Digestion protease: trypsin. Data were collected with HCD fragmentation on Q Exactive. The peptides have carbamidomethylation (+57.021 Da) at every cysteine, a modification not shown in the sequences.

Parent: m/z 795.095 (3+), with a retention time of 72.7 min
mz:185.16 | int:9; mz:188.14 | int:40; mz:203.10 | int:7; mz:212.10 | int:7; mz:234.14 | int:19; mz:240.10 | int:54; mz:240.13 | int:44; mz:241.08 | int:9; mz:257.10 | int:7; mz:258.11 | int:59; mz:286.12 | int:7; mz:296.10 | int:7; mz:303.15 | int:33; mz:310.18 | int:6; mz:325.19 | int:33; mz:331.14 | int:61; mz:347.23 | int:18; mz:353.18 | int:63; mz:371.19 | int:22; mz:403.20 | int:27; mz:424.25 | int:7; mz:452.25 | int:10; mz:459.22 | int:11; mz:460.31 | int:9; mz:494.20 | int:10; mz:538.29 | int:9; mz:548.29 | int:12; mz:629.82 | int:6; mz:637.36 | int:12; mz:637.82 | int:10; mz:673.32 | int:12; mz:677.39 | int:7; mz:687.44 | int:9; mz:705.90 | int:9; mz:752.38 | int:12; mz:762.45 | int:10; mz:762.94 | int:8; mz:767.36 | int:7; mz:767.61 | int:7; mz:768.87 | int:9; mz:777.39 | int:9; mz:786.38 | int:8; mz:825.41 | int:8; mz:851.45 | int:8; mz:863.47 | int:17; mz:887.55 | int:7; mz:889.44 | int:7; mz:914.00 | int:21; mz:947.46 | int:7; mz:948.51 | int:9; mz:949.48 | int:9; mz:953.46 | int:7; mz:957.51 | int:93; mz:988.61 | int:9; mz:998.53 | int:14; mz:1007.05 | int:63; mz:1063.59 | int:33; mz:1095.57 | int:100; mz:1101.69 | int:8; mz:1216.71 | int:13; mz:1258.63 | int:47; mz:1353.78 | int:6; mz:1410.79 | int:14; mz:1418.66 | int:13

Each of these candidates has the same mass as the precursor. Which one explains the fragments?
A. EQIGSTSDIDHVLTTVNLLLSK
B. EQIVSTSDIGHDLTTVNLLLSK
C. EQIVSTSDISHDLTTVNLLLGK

Result: B, EQIVSTSDIGHDLTTVNLLLSK. Matching b and y ions: 11 for A, 20 for B and 10 for C.

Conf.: 99%
Ions assigned:
internal TT	203.10
y2	234.14
b2-H2O	240.10
b2-NH3	241.08
b2	258.11
y3	347.23
b3-H2O	353.18
b3	371.19
b4-H2O	452.25
y4	460.31
y12 2+	677.39
y6	687.44
y13 2+	705.90
y14 2+	762.45
y16 2+	863.47
y8	887.55
y17 2+	914.00
y18-H2O 2+	948.51
y18 2+	957.51
y9	988.61
y19-NH3 2+	998.53
y19 2+	1007.05
y20 2+	1063.59
y10	1101.69
y11	1216.71
y12	1353.78
y13	1410.79